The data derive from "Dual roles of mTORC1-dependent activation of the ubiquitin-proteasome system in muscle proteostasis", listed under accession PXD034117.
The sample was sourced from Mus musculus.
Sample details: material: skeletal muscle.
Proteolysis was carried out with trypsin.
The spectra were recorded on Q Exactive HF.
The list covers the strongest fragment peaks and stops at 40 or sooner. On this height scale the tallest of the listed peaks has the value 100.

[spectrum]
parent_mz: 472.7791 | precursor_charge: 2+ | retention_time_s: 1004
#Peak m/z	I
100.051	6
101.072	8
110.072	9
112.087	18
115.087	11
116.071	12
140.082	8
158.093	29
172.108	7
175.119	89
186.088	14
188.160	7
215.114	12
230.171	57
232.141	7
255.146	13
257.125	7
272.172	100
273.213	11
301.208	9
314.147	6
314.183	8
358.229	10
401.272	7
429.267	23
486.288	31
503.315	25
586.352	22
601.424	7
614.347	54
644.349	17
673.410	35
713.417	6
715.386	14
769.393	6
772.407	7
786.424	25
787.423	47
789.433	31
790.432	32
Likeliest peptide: (tmt)-AGAGQVGR 99%
Chemical formula: C36[13C]4H70N13[15N]O12
Monoisotopic mass: 943.5402 Da
Explained intensity: 53%
Cleavages seen: 7 of 7
From protein: DDRGK domain-containing protein 1 (Ddrgk1, Q80WW9)
Position in protein: 43-50
Neutral mass: 943.544 Da
Residues the ladder does not order: none
Fragment assignments: 175.119 = y1+; 232.141 = y2+; 644.349 = y7+; 301.208 = b1+; 358.229 = b2+; 429.267 = b3+; 486.288 = b4+; 614.347 = b5+; 713.417 = b6+; 158.093 = y1-NH3+; 215.114 = y2-NH3+; 314.183 = y3-NH3+; 273.213 = a1+; 401.272 = a3+; 586.352 = a5+; 186.088 = internal GAG; 257.125 = internal AGQ; 314.147 = internal GAGQ; 101.072 = imm Q; 112.087 = imm R-NH3; 230.171 = whole tag